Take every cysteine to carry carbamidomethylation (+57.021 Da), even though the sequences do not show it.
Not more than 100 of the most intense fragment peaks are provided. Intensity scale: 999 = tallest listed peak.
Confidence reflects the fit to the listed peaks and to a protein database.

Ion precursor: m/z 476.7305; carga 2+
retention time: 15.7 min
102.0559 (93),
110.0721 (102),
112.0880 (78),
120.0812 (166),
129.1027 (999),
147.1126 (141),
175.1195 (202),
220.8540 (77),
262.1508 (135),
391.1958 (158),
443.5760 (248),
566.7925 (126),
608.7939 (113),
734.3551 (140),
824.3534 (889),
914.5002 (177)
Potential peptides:
- KGGFGDESR - near certain
Elemental formula: C39H61N13O15; Matched intensity: 45%; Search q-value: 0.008; Measured neutral mass: 951.446 Da
What each peak is: 175.12 = y1+, 262.15 = y2+, 391.20 = y3+, 824.35 = y8+, 102.06 = imm(E), 112.09 = imm(R-NH3), 120.08 = imm(F)

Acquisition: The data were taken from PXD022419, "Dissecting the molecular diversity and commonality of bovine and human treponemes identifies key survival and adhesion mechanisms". The sample was digested using trypsin. Recorded on Q Exactive.